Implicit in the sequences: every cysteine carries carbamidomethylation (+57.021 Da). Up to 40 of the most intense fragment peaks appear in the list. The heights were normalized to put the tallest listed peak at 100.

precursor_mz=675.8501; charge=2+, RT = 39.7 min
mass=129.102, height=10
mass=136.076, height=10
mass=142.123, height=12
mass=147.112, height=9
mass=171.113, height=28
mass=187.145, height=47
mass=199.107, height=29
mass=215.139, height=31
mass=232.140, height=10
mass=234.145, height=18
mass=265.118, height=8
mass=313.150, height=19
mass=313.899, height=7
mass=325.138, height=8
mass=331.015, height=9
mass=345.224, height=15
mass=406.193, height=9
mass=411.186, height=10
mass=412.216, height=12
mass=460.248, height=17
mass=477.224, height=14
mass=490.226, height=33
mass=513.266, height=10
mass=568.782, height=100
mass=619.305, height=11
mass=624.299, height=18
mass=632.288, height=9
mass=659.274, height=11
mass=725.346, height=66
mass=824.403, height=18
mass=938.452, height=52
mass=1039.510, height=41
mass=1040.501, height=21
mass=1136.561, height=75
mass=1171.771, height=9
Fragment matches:
| m/z | ion |
|---|---|
| 147.112 | y1 +K |
| 234.145 | y2 +S |
| 406.193 | y4 +GD |
| 477.224 | y5 +A |
| 624.299 | y6 +F |
| 725.346 | y7 +T |
| 824.403 | y8 +V |
| 938.452 | y9 +N |
| 1039.510 | y10 +T |
| 1136.561 | y11 +P |
| 568.782 | y11++ |
| 619.305 | y12++ +T |
| 215.139 | b2 +IT |
| 129.102 | y1-H2O |
| 187.145 | a2 |
| 171.113 | int TP-CO |
| 199.107 | int TP |
| 313.150 | int PTN |
| 412.216 | int PTNV |
| 513.266 | int PTNVT |
What it could be: {"ITPTNVTFAGDSK": 0.99}
Modifications: none; Share of listed intensity explained: 76%; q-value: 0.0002; Order taken from the database: G10-D11

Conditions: The study covers Lathyrus oleraceus and Aspergillus oryzae RIB40. Conditions of this sample: material: aqueous extract of colonized pea; time: 7 days; medium: whole yellow pea (solid-state fermentation). Proteins were proteolysed with trypsin. MS used: Orbitrap Exploris 480.